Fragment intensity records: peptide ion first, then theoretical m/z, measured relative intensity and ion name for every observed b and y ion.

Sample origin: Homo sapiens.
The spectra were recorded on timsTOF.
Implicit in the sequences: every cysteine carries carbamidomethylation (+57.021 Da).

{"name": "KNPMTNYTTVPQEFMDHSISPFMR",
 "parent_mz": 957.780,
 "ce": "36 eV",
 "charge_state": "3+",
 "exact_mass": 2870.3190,
 "Mz": [243.15, 475.72, 487.75, 550.28, 572.29, 610.78, 637.31, 684.32, 750.40, 837.43, 849.39, 861.39, 950.44, 974.49, 1011.97, 1051.49, 1093.51, 1118.01, 1150.53, 1150.56, 1161.53, 1201.05, 1220.56, 1266.57, 1283.59, 1315.10, 1349.11, 1372.12],
 "rel": [26, 68, 30, 26, 41, 56, 83, 100, 19, 14, 23, 36, 22, 67, 27, 26, 40, 39, 30, 27, 35, 37, 31, 29, 29, 54, 42, 15],
 "annotation": ["b2", "b8++", "y8++", "y4", "b5", "y10++", "y5", "y11++", "y6", "y7", "b7", "y14++", "b8", "y8", "y17++", "b9", "y18++", "b19++", "y19++", "b10", "b20++", "y20++", "y10", "y21++", "b22++", "y22++", "b23++", "y23++"]}

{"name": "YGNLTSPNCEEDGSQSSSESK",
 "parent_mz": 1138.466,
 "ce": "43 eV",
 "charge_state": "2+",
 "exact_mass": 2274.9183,
 "Mz": [448.22, 549.27, 624.28, 636.30, 896.40, 1140.47, 1429.54, 1437.56],
 "rel": [42, 16, 64, 33, 39, 100, 63, 14],
 "annotation": ["b4", "b5", "y6", "b6", "y9", "y11", "y13", "b13"]}

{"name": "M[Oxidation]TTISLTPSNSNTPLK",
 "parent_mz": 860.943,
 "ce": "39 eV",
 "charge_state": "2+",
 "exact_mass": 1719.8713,
 "Mz": [663.34, 860.45, 861.44, 1062.51, 1461.69, 1573.84],
 "rel": [30, 61, 100, 31, 8, 23],
 "annotation": ["b6", "y8", "b8", "b10", "b14", "y15"]}

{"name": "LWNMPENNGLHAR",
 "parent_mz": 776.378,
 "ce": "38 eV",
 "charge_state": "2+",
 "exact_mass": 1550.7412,
 "Mz": [246.16, 300.17, 383.21, 414.21, 545.25, 553.32, 642.31, 667.36, 781.41, 885.39, 910.45, 1007.50, 1138.54, 1169.54, 1252.59, 1306.60],
 "rel": [79, 33, 12, 100, 37, 23, 25, 41, 24, 33, 44, 32, 17, 17, 26, 15],
 "annotation": ["y2", "b2", "y3", "b3", "b4", "y5", "b5", "y6", "y7", "b7", "y8", "y9", "y10", "b10", "y11", "b11"]}

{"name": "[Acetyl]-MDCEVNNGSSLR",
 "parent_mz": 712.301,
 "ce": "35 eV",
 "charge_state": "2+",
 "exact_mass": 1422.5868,
 "Mz": [288.20, 289.09, 375.24, 449.12, 462.27, 519.29, 578.16, 633.33, 677.23, 747.37, 791.27, 846.44, 905.31, 975.49, 1250.54],
 "rel": [57, 73, 69, 39, 52, 85, 86, 83, 21, 79, 29, 41, 41, 100, 50],
 "annotation": ["y2", "b2", "y3", "b3", "y4", "y5", "b4", "y6", "b5", "y7", "b6", "y8", "b7", "y9", "y11"]}

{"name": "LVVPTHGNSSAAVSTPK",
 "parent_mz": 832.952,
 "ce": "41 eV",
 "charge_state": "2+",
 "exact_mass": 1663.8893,
 "Mz": [244.17, 312.23, 432.25, 531.31, 647.39, 673.39, 704.41, 847.45, 992.52, 1018.52, 1155.58, 1256.62, 1353.68, 1421.74],
 "rel": [93, 34, 53, 55, 41, 43, 80, 100, 56, 55, 24, 52, 72, 22],
 "annotation": ["y2", "b3", "y4", "y5", "b6", "y7", "b7", "y9", "b10", "y11", "y12", "y13", "y14", "b15"]}

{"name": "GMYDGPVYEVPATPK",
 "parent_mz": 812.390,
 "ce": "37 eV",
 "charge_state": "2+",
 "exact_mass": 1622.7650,
 "Mz": [244.17, 345.21, 352.13, 416.25, 467.16, 513.30, 524.18, 612.37, 621.23, 720.30, 741.41, 883.37, 904.48, 1003.55, 1012.41, 1100.60, 1111.48, 1157.62, 1272.65, 1279.57, 1380.61, 1435.71],
 "rel": [24, 45, 29, 18, 24, 100, 12, 16, 16, 10, 27, 17, 22, 9, 16, 34, 16, 17, 26, 9, 14, 12],
 "annotation": ["y2", "y3", "b3", "y4", "b4", "y5", "b5", "y6", "b6", "b7", "y7", "b8", "y8", "y9", "b9", "y10", "b10", "y11", "y12", "b12", "b13", "y13"]}